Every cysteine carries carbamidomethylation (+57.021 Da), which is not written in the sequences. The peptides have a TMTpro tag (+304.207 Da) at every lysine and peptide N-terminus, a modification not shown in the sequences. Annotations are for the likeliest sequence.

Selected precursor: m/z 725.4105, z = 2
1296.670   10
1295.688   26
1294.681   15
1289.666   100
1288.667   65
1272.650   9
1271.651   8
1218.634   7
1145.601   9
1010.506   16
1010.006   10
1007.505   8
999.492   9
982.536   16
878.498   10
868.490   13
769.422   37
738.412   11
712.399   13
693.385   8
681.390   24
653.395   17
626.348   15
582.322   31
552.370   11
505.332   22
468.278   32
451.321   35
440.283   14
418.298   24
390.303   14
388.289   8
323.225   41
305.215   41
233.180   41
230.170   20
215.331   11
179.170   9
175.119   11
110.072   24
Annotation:
mz,ion
305.22,whole tag
440.28,a1
451.32,y1
468.28,b1
552.37,y2
582.32,b2
653.40,a3
681.39,b3
712.40,y3
738.41,b4
769.42,y4
868.49,y5
982.54,y6
999.49,b6
Best hit: YNVGCTK [highly likely]
Calculated monoisotopic mass: 1448.7943 Da
Matched intensity: 36%
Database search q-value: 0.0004
Residues the ladder does not order: none

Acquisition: The sample was sourced from Homo sapiens. Conditions of this sample: material: cells; health: childhood B cell precursor acute lymphoblastic leukemia; extract: soluble protein after heat treatment; fraction: 56. For digestion, trypsin was used. The spectra come from Q Exactive HF, and fragmentation was by HCD.